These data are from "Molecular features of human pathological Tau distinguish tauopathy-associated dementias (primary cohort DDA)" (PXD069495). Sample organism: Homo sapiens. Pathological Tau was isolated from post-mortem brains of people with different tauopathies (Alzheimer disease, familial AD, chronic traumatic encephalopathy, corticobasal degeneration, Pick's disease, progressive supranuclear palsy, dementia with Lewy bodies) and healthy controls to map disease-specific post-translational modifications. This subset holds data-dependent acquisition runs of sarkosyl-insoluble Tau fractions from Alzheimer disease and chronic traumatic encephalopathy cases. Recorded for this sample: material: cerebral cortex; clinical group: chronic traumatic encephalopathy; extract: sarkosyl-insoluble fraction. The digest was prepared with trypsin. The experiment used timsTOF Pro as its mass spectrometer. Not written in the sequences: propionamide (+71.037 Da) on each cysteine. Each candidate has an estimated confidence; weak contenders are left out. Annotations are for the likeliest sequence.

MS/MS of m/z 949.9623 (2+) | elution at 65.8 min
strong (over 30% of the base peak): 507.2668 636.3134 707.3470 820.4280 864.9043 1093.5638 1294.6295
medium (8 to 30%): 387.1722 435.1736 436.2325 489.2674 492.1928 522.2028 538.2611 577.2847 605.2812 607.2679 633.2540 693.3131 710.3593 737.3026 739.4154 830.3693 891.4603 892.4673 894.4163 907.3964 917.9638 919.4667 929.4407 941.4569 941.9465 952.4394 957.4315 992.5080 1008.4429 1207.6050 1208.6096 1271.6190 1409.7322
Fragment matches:
int CM[Oxidation]L	435.1736
y3	436.2325
b4	492.1928
y4	507.2668
int CM[Oxidation]LS	522.2028
a5	577.2847
b5	605.2812
y5	636.3134
y6	707.3470
y7	820.4280
y15++	864.9043
y8	891.4603
b8	907.3964
p-CH4SO++	917.9638
p-NH3++	941.4569
y9	992.5080
b9	1008.4429
y10	1093.5638
y11	1207.6050
y12	1294.6295
Likeliest peptide: AVCM[Oxidation]LSNTTAIAEAW[Trp->Kynurenin]AR
Conf.: good
Close rivals: none found
Modifications: oxidation on M4 and oxidation to kynurenine on W15 | Chemical formula: C79H131N23O27S2 | Theoretical neutral mass: 1897.9026 Da | Mass error: +3.9 ppm | Share of listed intensity explained: 69% | Bonds covered: 12 of 16 | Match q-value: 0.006 | Measured neutral mass: 1897.910 Da | Residues whose order the peaks leave open: A1-V2, C3-M4, W15-R17